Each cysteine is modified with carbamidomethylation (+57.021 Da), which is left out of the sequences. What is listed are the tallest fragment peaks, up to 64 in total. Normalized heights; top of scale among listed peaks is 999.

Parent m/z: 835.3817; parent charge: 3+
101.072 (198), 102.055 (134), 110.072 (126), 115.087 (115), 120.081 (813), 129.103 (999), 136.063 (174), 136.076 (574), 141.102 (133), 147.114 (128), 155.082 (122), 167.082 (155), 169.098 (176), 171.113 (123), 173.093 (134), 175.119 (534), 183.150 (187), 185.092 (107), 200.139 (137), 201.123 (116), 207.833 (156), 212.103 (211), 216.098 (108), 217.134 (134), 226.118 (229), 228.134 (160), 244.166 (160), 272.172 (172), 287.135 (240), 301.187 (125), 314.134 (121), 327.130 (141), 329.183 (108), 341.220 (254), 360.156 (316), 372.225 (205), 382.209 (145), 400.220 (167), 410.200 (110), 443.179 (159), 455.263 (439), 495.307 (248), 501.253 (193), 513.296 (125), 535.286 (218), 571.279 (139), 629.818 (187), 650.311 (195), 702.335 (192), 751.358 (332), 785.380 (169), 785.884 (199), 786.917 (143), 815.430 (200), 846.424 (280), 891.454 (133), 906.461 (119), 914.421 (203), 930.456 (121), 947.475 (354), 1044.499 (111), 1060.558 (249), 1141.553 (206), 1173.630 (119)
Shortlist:
1. LPQPTQGPSPFDPNDLS[+79.9663]EESLR (prob. 55%)
2. LPQPTQGPSPFDPNDLSEES[+79.9663]LR (prob. 35%)
The site of the modification is ambiguous.
Source protein: Uncharacterized protein (NCU06746, Q1K8T9)
Organism: Neurospora crassa
Precursor neutral mass: 2503.123 Da
Peak labels, assuming the first:
175.119,y1
906.461,b9
702.335,y6-H3PO4
815.430,y7-H3PO4
930.456,y8-H3PO4
1044.499,y9-H3PO4
1141.553,y10-H3PO4
571.279,y10-H3PO4²⁺
183.150,a2
101.072,immonium Q
102.055,immonium E
120.081,immonium F

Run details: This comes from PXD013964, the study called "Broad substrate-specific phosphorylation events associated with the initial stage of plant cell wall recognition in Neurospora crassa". This one is from Neurospora crassa. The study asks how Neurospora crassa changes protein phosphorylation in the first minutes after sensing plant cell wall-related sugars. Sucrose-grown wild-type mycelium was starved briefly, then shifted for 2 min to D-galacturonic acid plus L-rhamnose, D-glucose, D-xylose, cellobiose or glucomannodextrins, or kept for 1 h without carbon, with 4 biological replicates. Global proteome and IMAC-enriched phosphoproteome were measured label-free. Recorded for this sample: strain: FGSC 2489; genotype: wild type; medium: Vogel's salts, pre-grown on 2% sucrose; treatment: D-glucose; dose: 2 mM; time: 2 minute; extract: IMAC phosphopeptide enrichment. The protein sample was treated with trypsin for digestion. Spectra were acquired on Q Exactive.